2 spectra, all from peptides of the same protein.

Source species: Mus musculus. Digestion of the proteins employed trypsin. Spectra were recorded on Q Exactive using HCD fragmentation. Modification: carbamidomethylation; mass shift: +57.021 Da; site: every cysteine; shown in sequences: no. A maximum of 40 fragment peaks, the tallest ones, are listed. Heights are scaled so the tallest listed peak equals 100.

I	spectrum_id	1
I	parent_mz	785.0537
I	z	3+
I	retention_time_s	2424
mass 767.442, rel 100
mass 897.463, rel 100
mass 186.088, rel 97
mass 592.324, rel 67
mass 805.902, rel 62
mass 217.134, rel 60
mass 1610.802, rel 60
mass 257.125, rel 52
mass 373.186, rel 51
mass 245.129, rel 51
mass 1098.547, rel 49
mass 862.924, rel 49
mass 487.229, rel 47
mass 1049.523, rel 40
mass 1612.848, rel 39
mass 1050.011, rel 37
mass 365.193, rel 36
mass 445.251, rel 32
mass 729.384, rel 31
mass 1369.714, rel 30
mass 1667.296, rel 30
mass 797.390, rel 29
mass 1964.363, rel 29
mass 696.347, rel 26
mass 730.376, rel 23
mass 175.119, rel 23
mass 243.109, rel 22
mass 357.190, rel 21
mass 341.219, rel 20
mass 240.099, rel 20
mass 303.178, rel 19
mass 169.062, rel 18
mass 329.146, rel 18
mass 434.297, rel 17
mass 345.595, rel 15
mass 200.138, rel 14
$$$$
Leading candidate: NAAPFQNPSGSLASNPAHFAAGAR
Certainty: 99%
Ions assigned: 175.119 = y1 | 303.178 = y3 | 445.251 = y5 | 592.324 = y6 | 729.384 = y7 | 365.193 = y7++ | 897.463 = y9 | 1098.547 = y11 | 1369.714 = y14 | 1610.802 = y17 | 805.902 = y17++ | 862.924 = y18++ | 186.088 = b2 | 257.125 = b3 | 357.190 = y4-NH3 | 797.390 = y17-NH3++ | 169.062 = b2-NH3 | 240.099 = b3-NH3 | 217.134 = internal PF-CO | 243.109 = internal QN | 245.129 = internal PF | 329.146 = internal PSGS | 373.186 = internal PFQ | 487.229 = internal PFQN

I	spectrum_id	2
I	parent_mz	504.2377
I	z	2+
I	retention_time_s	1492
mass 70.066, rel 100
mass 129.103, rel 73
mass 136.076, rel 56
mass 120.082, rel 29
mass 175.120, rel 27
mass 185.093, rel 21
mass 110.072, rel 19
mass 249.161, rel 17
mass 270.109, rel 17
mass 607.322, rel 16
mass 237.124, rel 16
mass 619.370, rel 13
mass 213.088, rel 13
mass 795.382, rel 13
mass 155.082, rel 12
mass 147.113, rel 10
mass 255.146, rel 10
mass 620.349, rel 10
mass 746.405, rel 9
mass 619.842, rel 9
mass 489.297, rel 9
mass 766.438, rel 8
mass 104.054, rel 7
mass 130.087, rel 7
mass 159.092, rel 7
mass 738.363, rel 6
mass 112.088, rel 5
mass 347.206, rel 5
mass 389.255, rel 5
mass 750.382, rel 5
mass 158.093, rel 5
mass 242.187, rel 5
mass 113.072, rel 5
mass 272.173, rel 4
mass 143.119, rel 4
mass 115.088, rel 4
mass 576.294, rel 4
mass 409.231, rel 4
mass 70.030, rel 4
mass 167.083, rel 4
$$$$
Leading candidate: DPGMTSFPR
Certainty: 99%
Ions assigned: 175.120 = y1 | 272.173 = y2 | 607.322 = y5 | 738.363 = y6 | 795.382 = y7 | 213.088 = b2 | 270.109 = b3 | 158.093 = y1-NH3 | 255.146 = y2-NH3 | 185.093 = a2 | 155.082 = internal PG | 70.066 = Imm-P | 104.054 = Imm-M | 112.088 = Imm-R-NH3 | 120.082 = Imm-F

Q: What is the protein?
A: Decreased expression in renal and prostate cancer protein (Derpc, P0CG14).

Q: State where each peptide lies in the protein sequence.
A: NAAPFQNPSGSLASNPAHFAAGAR (62-85), DPGMTSFPR (86-94).

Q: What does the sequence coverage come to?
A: Out of 533 residues, 33; that is 6%.